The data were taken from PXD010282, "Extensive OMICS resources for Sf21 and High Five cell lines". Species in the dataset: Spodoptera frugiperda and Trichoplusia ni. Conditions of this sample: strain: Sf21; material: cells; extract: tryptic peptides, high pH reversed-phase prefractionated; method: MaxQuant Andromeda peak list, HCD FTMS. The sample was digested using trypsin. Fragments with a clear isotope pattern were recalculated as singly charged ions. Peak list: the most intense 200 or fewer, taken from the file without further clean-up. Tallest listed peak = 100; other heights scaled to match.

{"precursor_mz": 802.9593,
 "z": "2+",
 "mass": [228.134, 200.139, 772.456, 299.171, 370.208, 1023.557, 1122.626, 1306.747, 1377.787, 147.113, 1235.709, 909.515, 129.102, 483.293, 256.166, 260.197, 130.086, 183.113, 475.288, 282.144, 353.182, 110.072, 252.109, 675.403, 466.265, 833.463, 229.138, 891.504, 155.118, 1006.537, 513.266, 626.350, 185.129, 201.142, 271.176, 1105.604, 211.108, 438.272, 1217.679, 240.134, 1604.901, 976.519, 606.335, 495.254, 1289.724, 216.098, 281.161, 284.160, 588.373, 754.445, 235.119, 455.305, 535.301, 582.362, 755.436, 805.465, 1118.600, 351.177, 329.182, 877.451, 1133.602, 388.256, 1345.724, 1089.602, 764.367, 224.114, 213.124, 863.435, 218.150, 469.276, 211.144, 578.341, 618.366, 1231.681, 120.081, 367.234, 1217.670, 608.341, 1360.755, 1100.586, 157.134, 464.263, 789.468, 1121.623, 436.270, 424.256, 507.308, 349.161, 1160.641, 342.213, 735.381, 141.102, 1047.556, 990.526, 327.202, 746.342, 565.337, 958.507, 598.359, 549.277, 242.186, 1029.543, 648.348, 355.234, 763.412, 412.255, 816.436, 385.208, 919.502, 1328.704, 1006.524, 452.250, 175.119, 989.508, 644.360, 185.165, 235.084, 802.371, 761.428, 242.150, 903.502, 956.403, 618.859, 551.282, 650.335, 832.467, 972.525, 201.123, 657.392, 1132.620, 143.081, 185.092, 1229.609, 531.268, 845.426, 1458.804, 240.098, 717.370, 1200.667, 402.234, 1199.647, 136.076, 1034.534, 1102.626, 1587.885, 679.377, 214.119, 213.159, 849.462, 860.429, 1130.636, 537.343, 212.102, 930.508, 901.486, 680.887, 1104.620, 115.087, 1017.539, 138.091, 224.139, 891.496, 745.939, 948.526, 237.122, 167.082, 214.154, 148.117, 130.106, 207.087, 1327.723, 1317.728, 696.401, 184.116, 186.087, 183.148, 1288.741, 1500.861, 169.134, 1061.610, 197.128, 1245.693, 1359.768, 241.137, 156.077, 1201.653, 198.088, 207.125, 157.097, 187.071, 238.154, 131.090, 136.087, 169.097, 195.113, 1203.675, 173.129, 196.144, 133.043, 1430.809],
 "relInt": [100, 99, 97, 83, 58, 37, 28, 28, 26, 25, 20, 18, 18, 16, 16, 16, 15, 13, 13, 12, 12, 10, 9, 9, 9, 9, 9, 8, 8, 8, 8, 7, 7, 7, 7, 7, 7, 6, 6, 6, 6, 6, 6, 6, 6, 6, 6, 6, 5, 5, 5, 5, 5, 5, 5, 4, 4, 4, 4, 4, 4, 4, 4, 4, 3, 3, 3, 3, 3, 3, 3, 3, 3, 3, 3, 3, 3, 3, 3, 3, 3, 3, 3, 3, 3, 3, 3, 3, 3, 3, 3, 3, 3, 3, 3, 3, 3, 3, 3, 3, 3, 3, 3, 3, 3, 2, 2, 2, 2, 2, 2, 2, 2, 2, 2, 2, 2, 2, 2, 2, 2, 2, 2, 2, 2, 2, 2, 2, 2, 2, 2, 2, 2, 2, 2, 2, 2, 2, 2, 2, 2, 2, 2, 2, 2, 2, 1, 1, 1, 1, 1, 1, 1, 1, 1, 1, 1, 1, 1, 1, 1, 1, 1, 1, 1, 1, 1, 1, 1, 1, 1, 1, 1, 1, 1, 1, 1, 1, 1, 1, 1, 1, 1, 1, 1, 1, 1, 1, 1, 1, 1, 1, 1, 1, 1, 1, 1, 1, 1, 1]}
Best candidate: NLAALVNHPSLSQLK (99%)
Modified residues: none | Calculated monoisotopic mass: 1603.9046 Da | Error: -0.3 ppm | Share of listed intensity explained: 80% | Cleavages seen: 14 of 14 | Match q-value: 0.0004 | Stretches of unproven order: none
Annotated peaks: H immonium 110.072, int AA-CO 115.087, y1-H2O 129.102, y1-NH3 130.086, y1-H2O M+1 130.106, y1-NH3 M+1 131.090, int AA 143.081, y1 147.113, y1 M+1 148.117, int PS-CO 157.097, int LA-CO 157.134, int PS-H2O 167.082, int SL-CO 173.129, int SL-H2O 183.113, int SL-H2O M+1 184.116, int PS 185.092, int LA 185.129, int LV-CO 185.165, int SQ-H2O 198.088, a2 200.139, int SL 201.123, a2 M+1 201.142, int HP-CO 207.125, b2-NH3 211.108, int LV 213.159, int VN 214.119, int QL-CO 214.154, int SQ 216.098, int NH-CO 224.114, b2 228.134, b2 M+1 229.138, int HP 235.119, int QL 242.150, y2-H2O 242.186, int NH 252.109, int LAA 256.166, y2 260.197, a3 271.176, b3-H2O 281.161, b3-NH3 282.144, b3 299.171, int LVN 327.202, int LSQ 329.182, a4 342.213, int NHP 349.161, int VNH 351.177, b4-NH3 353.182, int AALV 355.234, b4 370.208, int PSLS 385.208, y3 388.256, int LVNH 464.263, b5-NH3 466.265, y4 475.288, b5 483.293, int PSLSQ 513.266, b6-NH3 565.337, b6 582.362, y5 588.373, int PSLSQL 626.350, y6-H2O 657.392, y6 675.403, b7-NH3 679.377, y13-NH3++ 680.887, b7 696.401, y14++ 745.939, y7-H2O 754.445, y7-NH3 755.436, y7 772.456, a8 805.465, b8-NH3 816.436, b8 833.463, y8-H2O 891.504, y8 909.515, b9 930.508, y9-NH3 1006.537, b10 1017.539, y9 1023.557, y10-H2O 1104.620, y10-NH3 1105.604, y10 1122.626, b11 1130.636, b12-H2O 1199.647, b12 1217.670, y11 1235.709, y12-H2O 1288.741, y12-NH3 1289.724, y12 1306.747, a13 1317.728, b13-H2O 1327.723, b13-NH3 1328.704, b13 1345.724, y13-H2O 1359.768, y13-NH3 1360.755, y13 1377.787, a14 1430.809, b14 1458.804